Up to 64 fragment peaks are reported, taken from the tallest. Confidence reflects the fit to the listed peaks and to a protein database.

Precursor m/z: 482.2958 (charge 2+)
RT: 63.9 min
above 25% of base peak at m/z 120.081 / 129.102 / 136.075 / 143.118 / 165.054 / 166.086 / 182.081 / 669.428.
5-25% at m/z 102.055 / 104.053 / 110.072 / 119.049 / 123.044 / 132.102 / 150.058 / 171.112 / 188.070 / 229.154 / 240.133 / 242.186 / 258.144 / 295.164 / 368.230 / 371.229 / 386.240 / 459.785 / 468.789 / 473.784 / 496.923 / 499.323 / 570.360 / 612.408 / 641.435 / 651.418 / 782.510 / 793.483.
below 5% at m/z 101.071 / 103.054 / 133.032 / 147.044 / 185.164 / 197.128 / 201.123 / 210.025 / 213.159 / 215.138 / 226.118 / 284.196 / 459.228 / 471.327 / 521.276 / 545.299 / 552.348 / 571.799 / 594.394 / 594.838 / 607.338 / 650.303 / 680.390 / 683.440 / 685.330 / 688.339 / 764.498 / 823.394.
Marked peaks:
- 182.08: y1+
- 136.08: imm(Y)
- 669.43: b7+
- 143.12: a2+
- 651.42: b7-H2O+
- 171.11: b2+
- 295.16: y2+
- 386.24: internal KGTV
- 793.48: y7+
- 473.78: precursor-NH3++
- 570.36: b6+
- 242.19: internal LK
- 782.51: b8+
- 641.44: a7+
- 371.23: internal GTVL
- 240.13: internal GTV-H2O
- 258.14: internal GTV
- 201.12: internal TV
- 764.50: b8-H2O+
- 284.20: b3+
- 185.16: internal VL-CO
- 552.35: b6-H2O+
- 213.16: internal VL
- 680.39: y6+
Best candidate: AVLKGTVLY (confidence 99%)
Mods: none
Theoretical neutral mass: 962.5801 Da
Share of listed intensity explained: 47%
Protein match: PH and SEC7 domain-containing protein 3 (PSD3, Q9NYI0)
Species: Homo sapiens
Measured neutral mass: 962.577 Da

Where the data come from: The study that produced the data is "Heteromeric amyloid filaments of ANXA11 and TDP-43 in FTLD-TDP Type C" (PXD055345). The biological material was derived from Homo sapiens. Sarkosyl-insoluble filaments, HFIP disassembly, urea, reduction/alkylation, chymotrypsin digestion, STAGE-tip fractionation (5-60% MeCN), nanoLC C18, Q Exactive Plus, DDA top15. The sample: material: prefrontal cortex, sarkosyl-insoluble filament extract; clinical group: FTLD-TDP type C; extract: sarkosyl-insoluble, chymotrypsin digest; fraction: 1. Digest: chymotrypsin. Precursors were fragmented using HCD; instrument: Q Exactive Plus.